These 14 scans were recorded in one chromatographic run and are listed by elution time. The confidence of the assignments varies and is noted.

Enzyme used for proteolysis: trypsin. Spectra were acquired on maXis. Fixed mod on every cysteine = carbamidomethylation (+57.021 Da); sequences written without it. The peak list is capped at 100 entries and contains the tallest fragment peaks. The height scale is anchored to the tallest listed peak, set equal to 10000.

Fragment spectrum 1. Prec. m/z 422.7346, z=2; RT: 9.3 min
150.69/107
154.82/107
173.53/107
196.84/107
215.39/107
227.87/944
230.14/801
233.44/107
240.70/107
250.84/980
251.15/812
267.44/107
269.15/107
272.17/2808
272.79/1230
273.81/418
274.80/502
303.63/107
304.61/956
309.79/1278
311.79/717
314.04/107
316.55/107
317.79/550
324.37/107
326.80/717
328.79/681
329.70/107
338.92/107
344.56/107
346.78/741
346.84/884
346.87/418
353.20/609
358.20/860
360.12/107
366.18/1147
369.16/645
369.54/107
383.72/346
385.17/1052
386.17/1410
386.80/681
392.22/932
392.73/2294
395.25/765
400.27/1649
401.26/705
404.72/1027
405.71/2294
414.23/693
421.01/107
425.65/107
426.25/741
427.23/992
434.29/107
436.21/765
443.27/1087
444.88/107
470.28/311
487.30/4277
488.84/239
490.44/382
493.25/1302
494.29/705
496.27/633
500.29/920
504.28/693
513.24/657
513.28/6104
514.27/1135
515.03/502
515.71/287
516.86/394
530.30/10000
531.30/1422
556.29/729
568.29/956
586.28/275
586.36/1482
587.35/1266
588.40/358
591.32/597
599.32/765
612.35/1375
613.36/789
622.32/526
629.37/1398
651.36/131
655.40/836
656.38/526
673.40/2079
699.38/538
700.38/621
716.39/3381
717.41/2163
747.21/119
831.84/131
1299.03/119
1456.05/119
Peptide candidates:
1. QSVSK(carb)PR - 90%
Peak identities:
530.30 y4+
513.28 y4-NH3+
716.39 y6+
272.17 y2+
629.37 y5+
612.35 y5-NH3+
443.27 y3+
385.17 b4-NH3+
426.25 y3-NH3+
699.38 y6-NH3+

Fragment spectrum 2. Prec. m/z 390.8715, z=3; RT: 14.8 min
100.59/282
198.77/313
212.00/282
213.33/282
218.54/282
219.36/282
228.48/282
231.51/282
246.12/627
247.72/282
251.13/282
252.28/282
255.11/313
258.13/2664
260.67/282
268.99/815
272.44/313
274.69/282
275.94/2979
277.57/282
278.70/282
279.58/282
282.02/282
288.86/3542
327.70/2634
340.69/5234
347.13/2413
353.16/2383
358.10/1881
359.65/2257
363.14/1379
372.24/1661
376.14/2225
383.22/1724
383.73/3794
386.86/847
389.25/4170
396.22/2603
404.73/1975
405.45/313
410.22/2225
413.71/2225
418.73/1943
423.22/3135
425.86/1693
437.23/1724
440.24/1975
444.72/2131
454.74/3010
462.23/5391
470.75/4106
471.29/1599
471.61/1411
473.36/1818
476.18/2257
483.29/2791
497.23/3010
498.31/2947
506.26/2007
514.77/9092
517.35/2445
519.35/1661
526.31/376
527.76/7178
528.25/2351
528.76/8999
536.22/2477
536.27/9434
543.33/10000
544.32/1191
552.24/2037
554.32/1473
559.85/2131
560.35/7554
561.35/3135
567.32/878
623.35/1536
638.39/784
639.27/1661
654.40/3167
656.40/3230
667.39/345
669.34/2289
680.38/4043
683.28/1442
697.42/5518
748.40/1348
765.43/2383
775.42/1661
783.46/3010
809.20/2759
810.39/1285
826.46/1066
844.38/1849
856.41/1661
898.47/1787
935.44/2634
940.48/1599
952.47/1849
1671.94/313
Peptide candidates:
1. VMDQHK(carb)LTR - 80%
Peak identities:
543.33 y4-NH3+
536.27 y8++
560.35 y4+
527.76 y8-NH3++
697.42 y5+
462.23 y7-NH3++
340.69 y5-NH3++
389.25 y3+
470.75 y7++
680.38 y5-NH3+
404.73 y6-NH3++
940.48 y7+

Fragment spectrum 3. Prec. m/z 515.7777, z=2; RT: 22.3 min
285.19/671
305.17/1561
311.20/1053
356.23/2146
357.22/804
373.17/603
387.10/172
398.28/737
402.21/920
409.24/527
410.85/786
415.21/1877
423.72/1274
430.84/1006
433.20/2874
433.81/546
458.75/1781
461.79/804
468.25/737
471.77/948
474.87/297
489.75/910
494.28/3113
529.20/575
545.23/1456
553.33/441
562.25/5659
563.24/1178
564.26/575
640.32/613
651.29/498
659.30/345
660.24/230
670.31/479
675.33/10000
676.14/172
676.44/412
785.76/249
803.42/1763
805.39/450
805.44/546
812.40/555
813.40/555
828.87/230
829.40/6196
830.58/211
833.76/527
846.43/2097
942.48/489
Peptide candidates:
1. ALK(carb)LEEER - 90%
Peak identities:
675.33 y5+
829.40 y6-NH3+
562.25 y4+
433.20 y3+
356.23 b3+
846.43 y6+
415.21 y6-NH3++
423.72 y6++
285.19 LK(carb) internal
942.48 y7-NH3+

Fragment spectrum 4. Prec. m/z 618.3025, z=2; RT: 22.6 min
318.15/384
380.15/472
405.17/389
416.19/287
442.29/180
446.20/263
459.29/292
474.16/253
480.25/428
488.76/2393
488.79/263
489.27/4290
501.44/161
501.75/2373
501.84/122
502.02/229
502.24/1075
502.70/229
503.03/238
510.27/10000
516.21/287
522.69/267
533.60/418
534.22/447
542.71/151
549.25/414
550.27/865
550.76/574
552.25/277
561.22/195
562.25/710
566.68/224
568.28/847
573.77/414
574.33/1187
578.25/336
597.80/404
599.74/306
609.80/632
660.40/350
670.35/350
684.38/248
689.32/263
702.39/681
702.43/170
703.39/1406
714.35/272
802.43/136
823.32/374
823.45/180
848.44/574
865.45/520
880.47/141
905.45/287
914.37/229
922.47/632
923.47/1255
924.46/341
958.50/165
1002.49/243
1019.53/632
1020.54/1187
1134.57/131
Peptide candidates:
1. TDPGYQDK(carb)IR - 90%
Peak identities:
510.27 y8++
501.75 y8-NH3++
574.33 y4+
702.39 y5+
609.80 prec-NH3++
922.47 y7+
1019.53 y8+
848.44 y6-NH3+
865.45 y6+
534.22 b5+
318.15 PGY internal
516.21 b5-H2O+
905.45 y7-NH3+
446.20 PGYQ internal
684.38 y5-H2O+
1002.49 y8-NH3+
1134.57 y9+

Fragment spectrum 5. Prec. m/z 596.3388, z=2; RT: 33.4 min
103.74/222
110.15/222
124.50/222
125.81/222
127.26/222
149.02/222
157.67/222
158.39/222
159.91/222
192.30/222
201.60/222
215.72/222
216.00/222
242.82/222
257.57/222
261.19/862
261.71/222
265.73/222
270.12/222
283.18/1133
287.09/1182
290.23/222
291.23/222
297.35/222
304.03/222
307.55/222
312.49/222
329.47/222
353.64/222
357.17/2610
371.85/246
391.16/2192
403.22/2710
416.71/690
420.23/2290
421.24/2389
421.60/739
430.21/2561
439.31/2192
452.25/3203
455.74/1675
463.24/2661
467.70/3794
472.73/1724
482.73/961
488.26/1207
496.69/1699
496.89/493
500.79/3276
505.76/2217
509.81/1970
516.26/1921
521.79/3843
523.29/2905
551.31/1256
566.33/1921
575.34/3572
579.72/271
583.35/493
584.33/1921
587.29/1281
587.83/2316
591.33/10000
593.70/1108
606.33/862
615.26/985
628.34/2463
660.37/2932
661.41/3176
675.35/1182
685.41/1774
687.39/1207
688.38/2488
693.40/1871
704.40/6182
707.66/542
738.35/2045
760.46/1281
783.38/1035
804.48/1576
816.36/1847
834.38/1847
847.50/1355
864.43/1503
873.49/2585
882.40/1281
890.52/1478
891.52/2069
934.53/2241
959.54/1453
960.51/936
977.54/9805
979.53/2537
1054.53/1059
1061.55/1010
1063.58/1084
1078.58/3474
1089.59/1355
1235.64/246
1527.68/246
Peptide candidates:
1. LTSSVLK(carb)CIK - 60%
2. LTSSVLKCIK(carb) - 25%
Peak identities for the leading candidate:
591.33 y4+
977.54 y8+
704.40 y5+
1078.58 y9+
523.29 b9++
873.49 y7-NH3+
587.83 prec-NH3++
420.23 y3+
890.52 y7+
959.54 y8-H2O+
488.26 b5+
687.39 y5-NH3+
1061.55 y9-NH3+
960.51 y8-NH3+
583.35 b6-H2O+

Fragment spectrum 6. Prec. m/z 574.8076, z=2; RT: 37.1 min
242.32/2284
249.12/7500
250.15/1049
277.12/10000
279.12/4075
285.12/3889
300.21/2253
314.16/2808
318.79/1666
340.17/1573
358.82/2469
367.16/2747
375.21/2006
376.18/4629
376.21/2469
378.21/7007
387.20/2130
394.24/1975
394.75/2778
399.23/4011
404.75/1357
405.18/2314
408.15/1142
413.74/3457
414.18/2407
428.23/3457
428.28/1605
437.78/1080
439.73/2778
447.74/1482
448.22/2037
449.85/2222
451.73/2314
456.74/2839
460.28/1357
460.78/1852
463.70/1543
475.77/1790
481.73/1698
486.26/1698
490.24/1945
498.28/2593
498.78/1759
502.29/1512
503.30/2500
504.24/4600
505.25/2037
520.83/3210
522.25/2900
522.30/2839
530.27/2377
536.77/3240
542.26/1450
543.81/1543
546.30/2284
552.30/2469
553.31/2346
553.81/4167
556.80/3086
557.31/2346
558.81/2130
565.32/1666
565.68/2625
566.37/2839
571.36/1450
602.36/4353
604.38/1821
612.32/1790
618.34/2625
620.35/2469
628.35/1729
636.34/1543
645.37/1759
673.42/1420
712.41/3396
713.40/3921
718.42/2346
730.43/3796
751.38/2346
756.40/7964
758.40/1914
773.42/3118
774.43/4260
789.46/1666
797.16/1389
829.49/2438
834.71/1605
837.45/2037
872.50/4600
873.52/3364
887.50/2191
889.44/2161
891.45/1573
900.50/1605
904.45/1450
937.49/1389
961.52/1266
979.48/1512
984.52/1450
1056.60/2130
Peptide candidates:
1. FEVQVKMPK(carb) - 80%
2. FEVQVK(carb)MPK - 10%
Peak identities for the leading candidate:
277.12 b2+
756.40 y6-NH3+
249.12 a2+
376.18 b3+
504.24 b4+
872.50 y7+
713.40 b6-H2O+
773.42 y6+
546.30 y4+
645.37 y5+
628.35 y5-NH3+

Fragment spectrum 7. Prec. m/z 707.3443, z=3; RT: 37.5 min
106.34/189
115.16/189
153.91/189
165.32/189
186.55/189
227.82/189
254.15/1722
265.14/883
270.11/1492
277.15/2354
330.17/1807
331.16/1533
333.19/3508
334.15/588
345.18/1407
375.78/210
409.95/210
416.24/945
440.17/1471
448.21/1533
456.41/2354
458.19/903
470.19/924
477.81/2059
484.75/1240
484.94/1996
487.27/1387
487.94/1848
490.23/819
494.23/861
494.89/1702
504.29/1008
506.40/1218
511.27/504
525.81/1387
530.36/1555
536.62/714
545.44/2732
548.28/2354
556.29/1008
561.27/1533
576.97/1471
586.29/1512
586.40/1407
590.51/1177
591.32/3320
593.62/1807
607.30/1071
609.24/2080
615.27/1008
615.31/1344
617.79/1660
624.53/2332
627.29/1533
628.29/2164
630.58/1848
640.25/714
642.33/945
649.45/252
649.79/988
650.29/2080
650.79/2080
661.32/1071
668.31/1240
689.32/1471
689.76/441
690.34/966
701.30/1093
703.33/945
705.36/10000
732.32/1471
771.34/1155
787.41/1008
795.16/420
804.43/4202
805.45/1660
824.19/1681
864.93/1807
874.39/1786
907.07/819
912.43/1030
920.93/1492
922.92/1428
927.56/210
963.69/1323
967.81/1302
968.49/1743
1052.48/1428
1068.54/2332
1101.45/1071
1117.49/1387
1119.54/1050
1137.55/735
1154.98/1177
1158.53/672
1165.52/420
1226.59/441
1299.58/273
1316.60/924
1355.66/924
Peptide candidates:
1. VYSGSLASEASTYVNSK(carb)GTR - 90%
Peak identities:
705.36 y6+
804.43 y7+
333.19 y3+
591.32 y5+
1068.54 y9+
920.93 y18-NH3++
922.92 b18++
1052.48 b11+
487.27 y4-NH3+
607.30 b6+
504.29 y4+
787.41 y7-NH3+
1316.60 b13+
1355.66 y12+
494.23 b5+
1137.55 y10-H2O+
1226.59 y11+

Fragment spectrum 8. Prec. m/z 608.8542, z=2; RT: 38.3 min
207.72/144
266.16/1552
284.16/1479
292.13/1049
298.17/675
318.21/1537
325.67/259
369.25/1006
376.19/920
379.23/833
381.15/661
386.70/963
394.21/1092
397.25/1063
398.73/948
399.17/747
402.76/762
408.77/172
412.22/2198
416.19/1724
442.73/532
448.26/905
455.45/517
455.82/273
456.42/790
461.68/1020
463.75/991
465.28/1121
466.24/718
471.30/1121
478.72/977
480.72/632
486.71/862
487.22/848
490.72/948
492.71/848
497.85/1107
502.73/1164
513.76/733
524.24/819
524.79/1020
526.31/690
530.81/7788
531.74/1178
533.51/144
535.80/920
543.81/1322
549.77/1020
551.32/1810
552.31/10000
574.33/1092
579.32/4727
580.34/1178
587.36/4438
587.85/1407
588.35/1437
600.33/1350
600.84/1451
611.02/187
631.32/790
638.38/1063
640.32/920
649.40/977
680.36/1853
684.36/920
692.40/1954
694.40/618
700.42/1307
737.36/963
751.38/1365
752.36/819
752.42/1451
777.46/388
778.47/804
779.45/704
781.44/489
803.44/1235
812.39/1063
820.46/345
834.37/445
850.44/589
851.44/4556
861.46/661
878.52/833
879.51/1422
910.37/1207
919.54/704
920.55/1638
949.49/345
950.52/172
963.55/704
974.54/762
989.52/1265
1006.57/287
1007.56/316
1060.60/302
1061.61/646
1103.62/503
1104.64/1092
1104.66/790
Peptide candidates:
1. IPSVQINFK(carb)K - 80%
2. IPSVQINFKK(carb) - 10%
Peak identities for the leading candidate:
552.31 y9++
579.32 y4+
692.40 y5+
318.21 y2+
284.16 PSV internal
752.42 b7+
600.33 prec-NH3++
543.81 y9-NH3++
989.52 y8-NH3+
803.44 y6-NH3+
465.28 y3+
397.25 b4+
638.38 b6+
535.80 b9++
448.26 y3-NH3+
379.23 b4-H2O+
919.54 y7+
298.17 b3+
1103.62 y9+
820.46 y6+
1006.57 y8+

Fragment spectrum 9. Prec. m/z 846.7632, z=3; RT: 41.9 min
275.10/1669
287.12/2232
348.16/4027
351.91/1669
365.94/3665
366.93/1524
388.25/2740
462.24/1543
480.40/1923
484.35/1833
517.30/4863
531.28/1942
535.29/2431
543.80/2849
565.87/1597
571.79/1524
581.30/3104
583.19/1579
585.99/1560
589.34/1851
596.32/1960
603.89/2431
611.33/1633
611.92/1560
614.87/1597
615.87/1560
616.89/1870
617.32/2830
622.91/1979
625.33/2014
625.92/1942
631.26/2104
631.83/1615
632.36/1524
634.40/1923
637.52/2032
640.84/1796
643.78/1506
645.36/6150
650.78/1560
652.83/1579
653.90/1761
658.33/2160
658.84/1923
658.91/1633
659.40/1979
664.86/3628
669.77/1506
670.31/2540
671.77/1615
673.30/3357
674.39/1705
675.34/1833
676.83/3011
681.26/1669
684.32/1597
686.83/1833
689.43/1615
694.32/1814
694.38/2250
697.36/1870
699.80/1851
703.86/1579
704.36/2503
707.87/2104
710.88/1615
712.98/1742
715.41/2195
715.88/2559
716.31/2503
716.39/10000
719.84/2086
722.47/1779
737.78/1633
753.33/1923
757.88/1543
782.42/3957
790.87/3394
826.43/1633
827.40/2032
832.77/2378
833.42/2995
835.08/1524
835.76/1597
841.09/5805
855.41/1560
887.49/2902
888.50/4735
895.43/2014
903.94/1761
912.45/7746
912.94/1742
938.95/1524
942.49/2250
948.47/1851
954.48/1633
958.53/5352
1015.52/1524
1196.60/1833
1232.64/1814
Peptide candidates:
1. FEALKEGGGSLAEYQAK(carb)AQEQLK - 90%
Peak identities:
716.39 y6+
645.36 y5+
841.09 prec-NH3+++
958.53 y8+
517.30 y4+
348.16 b3+
887.49 y7+
543.80 y9++
388.25 y3+
535.29 y9-NH3++
625.33 y10++
589.34 b5+
1196.60 b22++
1232.64 y10-NH3+
571.79 b12-H2O++
938.95 b18-NH3++

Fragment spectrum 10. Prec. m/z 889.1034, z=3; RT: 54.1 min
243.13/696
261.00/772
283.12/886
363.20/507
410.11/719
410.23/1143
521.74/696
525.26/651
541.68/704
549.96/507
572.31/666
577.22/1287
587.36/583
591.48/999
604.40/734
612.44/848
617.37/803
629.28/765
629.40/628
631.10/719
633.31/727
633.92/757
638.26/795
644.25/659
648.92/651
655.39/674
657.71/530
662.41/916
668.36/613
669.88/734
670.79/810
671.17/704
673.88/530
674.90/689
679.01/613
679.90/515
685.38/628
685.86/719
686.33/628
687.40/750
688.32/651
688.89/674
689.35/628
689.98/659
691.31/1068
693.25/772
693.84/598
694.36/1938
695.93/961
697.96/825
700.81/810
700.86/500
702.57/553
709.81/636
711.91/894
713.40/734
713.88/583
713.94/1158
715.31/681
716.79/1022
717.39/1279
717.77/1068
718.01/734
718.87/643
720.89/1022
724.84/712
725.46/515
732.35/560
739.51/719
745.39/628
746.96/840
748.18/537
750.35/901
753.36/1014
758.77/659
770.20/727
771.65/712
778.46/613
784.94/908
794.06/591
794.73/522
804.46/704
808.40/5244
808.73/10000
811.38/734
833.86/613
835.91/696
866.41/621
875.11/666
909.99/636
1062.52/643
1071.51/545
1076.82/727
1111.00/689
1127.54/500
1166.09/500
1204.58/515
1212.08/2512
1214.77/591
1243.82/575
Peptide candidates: no confident match

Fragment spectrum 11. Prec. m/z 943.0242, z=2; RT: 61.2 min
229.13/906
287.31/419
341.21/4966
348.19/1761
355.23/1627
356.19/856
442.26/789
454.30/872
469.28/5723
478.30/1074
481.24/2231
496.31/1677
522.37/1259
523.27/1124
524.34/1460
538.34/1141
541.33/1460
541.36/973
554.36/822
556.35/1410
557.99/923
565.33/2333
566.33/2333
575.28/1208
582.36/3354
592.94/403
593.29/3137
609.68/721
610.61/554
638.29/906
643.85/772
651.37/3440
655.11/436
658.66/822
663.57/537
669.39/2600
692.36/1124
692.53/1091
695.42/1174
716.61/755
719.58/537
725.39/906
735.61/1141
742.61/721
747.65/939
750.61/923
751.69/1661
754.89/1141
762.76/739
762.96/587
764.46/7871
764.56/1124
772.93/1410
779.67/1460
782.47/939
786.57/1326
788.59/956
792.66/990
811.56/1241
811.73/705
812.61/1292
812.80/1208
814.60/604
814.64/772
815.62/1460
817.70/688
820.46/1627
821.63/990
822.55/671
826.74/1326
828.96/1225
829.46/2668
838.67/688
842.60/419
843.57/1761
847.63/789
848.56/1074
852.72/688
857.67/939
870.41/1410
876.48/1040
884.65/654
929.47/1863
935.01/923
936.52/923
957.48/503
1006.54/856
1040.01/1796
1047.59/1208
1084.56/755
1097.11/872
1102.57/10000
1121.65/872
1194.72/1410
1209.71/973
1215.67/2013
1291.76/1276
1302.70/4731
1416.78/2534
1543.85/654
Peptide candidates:
1. NILQISLPELAVSGTSNK selected as M+1 - 99%
Peak identities:
1102.57 y11+
764.46 b7-H2O+
469.28 b4+
341.21 b3+
1302.70 y13+
651.37 b6-H2O+
582.36 b5+
593.29 y6+
829.46 y16++ isotope
669.39 b6+
565.33 b5-NH3+
566.33 b5-NH3+ isotope
1215.67 y12+
348.19 y3+
820.46 y16-NH3++
1291.76 b12+
828.96 y16++
575.28 y6-H2O+
692.36 y7+
876.48 y9+
782.47 b7+
1121.65 b10+
554.36 a5+
442.26 LQIS internal
1084.56 y11-H2O+
1543.85 y15+

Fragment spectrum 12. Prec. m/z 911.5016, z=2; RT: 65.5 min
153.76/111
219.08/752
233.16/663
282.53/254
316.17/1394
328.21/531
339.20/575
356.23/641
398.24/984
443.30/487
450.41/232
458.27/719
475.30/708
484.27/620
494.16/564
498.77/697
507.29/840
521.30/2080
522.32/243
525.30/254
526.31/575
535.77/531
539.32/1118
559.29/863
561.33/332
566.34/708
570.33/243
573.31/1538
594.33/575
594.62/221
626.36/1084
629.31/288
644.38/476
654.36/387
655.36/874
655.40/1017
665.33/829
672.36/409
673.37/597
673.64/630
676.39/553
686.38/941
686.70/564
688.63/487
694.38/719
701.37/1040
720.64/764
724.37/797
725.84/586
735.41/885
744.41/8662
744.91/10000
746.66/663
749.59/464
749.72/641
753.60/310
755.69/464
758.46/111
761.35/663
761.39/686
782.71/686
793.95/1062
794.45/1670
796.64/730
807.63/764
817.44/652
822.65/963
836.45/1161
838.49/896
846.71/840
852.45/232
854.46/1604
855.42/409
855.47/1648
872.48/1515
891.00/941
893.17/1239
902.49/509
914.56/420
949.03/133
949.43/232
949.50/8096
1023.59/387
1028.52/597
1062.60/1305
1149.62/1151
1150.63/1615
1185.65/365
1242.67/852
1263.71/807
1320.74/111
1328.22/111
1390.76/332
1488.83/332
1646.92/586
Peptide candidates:
1. FSVPAGISLPSFGTLTAR selected as M+1 - 99%
Peak identities:
744.91 y15++ isotope
744.41 y15++
949.50 y9+
794.45 y16++ isotope
855.47 b9-H2O+ isotope
1150.63 y11+ isotope
854.46 b9-H2O+
872.48 b9+
316.17 b3-H2O+
1062.60 y10+
1149.62 y11+
539.32 PAGISL internal
793.95 y16++
735.41 y15-H2O++
655.36 b7-H2O+ isotope
559.29 b6+
1242.67 b13-H2O+
339.20 PAGI internal
902.49 prec-NH3++
672.36 b7+
654.36 b7-H2O+
1185.65 b12-H2O+
561.33 y5+
1390.76 y14+
852.45 y8+

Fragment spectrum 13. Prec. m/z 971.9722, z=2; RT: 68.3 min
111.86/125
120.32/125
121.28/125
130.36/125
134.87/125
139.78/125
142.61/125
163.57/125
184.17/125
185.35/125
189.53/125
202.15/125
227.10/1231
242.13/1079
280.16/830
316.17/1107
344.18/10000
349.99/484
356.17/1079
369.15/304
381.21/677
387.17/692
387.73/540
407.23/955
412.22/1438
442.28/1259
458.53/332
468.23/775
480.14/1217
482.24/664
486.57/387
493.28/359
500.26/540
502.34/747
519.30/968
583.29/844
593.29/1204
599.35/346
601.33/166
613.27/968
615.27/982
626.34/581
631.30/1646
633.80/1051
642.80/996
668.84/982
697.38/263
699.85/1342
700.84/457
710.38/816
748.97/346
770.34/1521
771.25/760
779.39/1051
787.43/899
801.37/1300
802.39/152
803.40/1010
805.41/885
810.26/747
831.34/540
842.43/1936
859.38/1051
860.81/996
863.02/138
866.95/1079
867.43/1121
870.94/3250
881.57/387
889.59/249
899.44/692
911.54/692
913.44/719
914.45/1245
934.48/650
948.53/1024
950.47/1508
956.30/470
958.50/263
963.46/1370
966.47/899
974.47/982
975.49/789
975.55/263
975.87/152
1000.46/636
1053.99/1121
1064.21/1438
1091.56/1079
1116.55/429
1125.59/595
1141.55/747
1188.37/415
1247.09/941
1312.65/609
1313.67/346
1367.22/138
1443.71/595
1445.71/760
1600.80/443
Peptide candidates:
1. MAPSIMK(carb)SLMDHTIPEV - 40%
Peak identities:
344.18 y3+
870.94 y15++
631.30 b6+
963.46 prec-NH3++
613.27 b6-H2O+
1141.55 y10+
913.44 b16++
387.17 b4+
482.24 b5-H2O+
1312.65 y11+
1443.71 y12+
500.26 b5+
369.15 b4-H2O+
802.39 b7+

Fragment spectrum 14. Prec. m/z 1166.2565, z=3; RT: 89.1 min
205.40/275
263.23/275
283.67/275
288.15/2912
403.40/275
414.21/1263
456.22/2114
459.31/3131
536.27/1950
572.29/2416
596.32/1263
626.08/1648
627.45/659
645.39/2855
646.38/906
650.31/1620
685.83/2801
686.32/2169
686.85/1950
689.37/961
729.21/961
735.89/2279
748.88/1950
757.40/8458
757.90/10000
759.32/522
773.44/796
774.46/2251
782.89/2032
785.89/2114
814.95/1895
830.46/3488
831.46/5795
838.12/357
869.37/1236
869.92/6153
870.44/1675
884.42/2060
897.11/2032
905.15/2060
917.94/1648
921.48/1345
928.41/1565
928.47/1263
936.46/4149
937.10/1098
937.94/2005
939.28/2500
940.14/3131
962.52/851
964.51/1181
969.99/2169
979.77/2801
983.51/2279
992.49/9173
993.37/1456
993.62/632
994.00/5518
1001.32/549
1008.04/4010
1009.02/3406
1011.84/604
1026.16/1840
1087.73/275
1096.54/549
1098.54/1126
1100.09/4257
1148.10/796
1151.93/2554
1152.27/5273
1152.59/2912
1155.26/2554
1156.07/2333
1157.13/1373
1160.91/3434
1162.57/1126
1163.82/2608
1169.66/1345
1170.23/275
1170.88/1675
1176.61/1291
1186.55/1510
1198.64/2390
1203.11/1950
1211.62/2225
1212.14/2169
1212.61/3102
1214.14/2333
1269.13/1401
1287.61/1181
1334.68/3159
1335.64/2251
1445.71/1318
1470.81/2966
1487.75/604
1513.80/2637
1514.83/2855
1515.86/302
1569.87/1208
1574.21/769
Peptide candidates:
1. DSLSSHNQFGILALSWNIPELVNMGQWK(carb)IR - 40%
Peak identities:
757.90 y12++ isotope
992.49 b18++
757.40 y12++
869.92 b16-H2O++
830.46 y6+
459.31 y3+
645.39 y4+
685.83 b13++
1513.80 y12+
983.51 b18-H2O++
1211.62 b22++
785.89 b15++
748.88 y12-NH3++
1203.11 b22-NH3++
870.44 b16-NH3++
650.31 b12++
1186.55 b11+
414.21 WNI internal
869.37 b8+
773.44 y5+
1096.54 b20-H2O++